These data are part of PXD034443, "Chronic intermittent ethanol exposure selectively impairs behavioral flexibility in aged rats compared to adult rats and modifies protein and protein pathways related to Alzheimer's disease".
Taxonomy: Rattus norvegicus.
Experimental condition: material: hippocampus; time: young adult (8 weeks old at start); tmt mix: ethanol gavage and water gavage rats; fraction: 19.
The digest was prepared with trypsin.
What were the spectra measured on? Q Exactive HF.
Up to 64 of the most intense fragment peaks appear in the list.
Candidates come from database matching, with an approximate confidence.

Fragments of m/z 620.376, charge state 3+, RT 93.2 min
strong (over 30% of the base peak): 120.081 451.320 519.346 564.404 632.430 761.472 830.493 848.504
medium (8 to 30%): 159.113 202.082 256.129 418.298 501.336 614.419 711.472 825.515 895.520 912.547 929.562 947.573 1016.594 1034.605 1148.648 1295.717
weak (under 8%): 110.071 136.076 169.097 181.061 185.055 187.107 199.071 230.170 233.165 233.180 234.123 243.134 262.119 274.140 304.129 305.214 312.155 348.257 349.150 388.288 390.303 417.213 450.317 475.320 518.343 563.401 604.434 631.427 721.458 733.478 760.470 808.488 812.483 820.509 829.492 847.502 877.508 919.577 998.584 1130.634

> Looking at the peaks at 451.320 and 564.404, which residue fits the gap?
Gap: 113.084 | Match: leucine or isoleucine (L/I) | Residue mass: 113.084

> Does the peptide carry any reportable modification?
Affirmative: a TMTpro tag on the N-terminus and a TMTpro tag on K11.

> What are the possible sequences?
1) (+304.21)-ITLESVSNFLK(+304.21) | almost certain

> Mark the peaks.
451.320 y1 +K(+304.21) | 564.404 y2 +L | 711.472 y3 +F | 825.515 y4 +N | 912.547 y5 +S | 418.298 b1 +(+304.21)-I | 519.346 b2 +T | 632.430 b3 +L | 761.472 b4 +E | 848.504 b5 +S | 947.573 b6 +V | 1034.605 b7 +S | 1148.648 b8 +N | 1295.717 b9 +F | 808.488 y4-NH3 | 895.520 y5-NH3 | 501.336 b2-H2O | 614.419 b3-H2O | 830.493 b5-H2O | 929.562 b6-H2O | 1016.594 b7-H2O | 1130.634 b8-H2O | 390.303 a1 | 604.434 a3 | 733.478 a4 | 820.509 a5 | 919.577 a6 | 159.113 internal SV-CO | 169.097 internal SV-H2O | 187.107 internal SV | 202.082 internal SN | 234.123 internal NF-CO | 243.134 internal LE | 256.129 internal SVS-H2O | 262.119 internal NF | 274.140 internal SVS | 349.150 internal SNF | 120.081 F immonium | 305.214 tag ion

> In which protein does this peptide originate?
Calcium-activated potassium channel subunit alpha-1 (Kcnma1, Q62976), residues 417 to 427 (other genes whose proteins hold it: 1).

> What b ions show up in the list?
b1, b2, b3, b4, b5, b6, b7, b8 and b9.